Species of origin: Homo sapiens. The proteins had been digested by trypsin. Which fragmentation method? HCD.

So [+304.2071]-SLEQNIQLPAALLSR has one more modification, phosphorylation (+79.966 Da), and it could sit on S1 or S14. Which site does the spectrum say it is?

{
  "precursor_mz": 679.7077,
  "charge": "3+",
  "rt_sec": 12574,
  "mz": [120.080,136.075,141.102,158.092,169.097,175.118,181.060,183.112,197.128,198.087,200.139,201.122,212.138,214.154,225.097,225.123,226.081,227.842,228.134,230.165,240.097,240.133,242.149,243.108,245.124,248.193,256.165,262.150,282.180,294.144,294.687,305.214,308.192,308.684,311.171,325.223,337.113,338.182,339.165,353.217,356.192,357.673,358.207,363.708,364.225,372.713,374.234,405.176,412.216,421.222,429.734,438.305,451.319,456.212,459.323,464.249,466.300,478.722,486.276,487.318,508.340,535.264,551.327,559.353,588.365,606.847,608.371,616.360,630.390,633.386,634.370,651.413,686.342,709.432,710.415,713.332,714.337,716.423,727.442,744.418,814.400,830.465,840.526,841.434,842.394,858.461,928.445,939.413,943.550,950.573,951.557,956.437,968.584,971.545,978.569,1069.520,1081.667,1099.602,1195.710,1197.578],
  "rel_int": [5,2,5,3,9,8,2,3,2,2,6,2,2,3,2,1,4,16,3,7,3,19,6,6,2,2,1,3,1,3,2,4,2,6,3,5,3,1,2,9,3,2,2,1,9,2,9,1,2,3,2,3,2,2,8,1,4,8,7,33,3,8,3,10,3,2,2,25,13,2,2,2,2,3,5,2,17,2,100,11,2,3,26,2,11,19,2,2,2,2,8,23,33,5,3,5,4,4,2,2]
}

The modification sits at S1, so the peptide is [+304.2071]-S[+79.9663]LEQNIQLPAALLSR. Supporting ion data: y7 at 727.442, y8 at 840.526 and y9 at 968.584. Fit: S1, not S14.

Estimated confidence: 99%
Ions assigned: 141.102 is internal PA-CO, 158.092 is y1-NH3, 169.097 is internal PA, 175.118 is y1, 183.112 is internal LS-H2O, 200.139 is internal NI-CO, 201.122 is internal LS, 214.154 is internal IQ-CO, 228.134 is internal NI, 240.133 is internal PAA, 242.149 is internal IQ, 243.108 is internal QN, 245.124 is y2-NH3, 256.165 is internal AAL, 262.150 is y2, 282.180 is internal LPA, 305.214 is cleaved tag, 353.217 is internal LPAA, 356.192 is internal QNI, 358.207 is y3-NH3, 364.225 is y7++, 466.300 is internal PAALL, 487.318 is b2-H3PO4, 559.353 is y5, 616.360 is b3-H3PO4, 630.390 is y6, 686.342 is a3, 709.432 is y7-H2O, 710.415 is y7-NH3, 714.337 is b3, 727.442 is y7, 744.418 is b4-H3PO4, 814.400 is a4, 840.526 is y8, 842.394 is b4, 858.461 is b5-H3PO4, 928.445 is a5, 939.413 is b5-NH3, 950.573 is y9-H2O, 951.557 is y9-NH3, 956.437 is b5, 968.584 is y9, 971.545 is b6-H3PO4, 1069.520 is b6, 1081.667 is y10, 1099.602 is b7-H3PO4, 1195.710 is y11, 1197.578 is b7